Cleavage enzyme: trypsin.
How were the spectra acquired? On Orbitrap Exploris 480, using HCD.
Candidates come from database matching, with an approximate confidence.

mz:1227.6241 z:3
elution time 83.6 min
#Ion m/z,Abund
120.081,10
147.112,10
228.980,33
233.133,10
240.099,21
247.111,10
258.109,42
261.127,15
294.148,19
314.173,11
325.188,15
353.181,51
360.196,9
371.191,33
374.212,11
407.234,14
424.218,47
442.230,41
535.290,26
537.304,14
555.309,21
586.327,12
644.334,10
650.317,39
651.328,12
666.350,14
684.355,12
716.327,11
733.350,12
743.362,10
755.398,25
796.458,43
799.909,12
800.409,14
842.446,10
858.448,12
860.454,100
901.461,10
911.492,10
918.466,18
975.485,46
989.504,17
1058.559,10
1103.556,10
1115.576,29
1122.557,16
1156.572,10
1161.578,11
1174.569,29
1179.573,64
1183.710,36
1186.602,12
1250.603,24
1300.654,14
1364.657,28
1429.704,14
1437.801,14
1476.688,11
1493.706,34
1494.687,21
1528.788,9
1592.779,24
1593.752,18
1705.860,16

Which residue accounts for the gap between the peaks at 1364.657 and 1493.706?
gap=129.049; residue=glutamate (E); residue mass=129.043

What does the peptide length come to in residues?
Residues: 33.

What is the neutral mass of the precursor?
First m/z − 1.00728, then × 3: 3679.850 Da.

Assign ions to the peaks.
147.11,y1+
294.15,y2+
407.23,y3+
535.29,y4+
650.32,y5+
860.45,y7+
975.49,y8+
1122.56,y9+
1179.57,y10+
1250.60,y11+
1364.66,y12+
1493.71,y13+
1592.78,y14+
1705.86,y15+
258.11,b2+
371.19,b3+
442.23,b4+
555.31,b5+
684.36,b6+
755.40,b7+
918.47,b8+
989.50,b9+
1103.56,b10+
1174.57,b11+
796.46,y7-CH4SO+
842.45,y7-H2O+
1058.56,y9-CH4SO+
1115.58,y10-CH4SO+
1161.58,y10-H2O+
1300.65,y12-CH4SO+
1429.70,y13-CH4SO+
1476.69,y13-NH3+
901.46,y16-NH3++
240.10,b2-H2O+
353.18,b3-H2O+
424.22,b4-H2O+
537.30,b5-H2O+
666.35,b6-H2O+
1156.57,b11-H2O+
233.13,int(M(+15.99)I-CO)
247.11,int(VM(+15.99))
261.13,int(M(+15.99)I)
314.17,int(AIE)
360.20,int(LVM(+15.99))
374.21,int(M(+15.99)IL)
120.08,imm F

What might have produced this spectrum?
EQLAIEAYANALESLVM(+15.99)ILVENAGFDPIDQLM(+15.99)K (prob. 0.99)

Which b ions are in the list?
b2, b3, b4, b5, b6, b7, b8, b9, b10 and b11.

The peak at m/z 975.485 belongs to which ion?
m/z 975.485 corresponds to y8+, i.e. the last 8 residues (DPIDQLMK), charge 1+.

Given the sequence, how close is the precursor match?
Computed m/z 1227.6194, giving +3.8 ppm error.

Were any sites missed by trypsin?
None.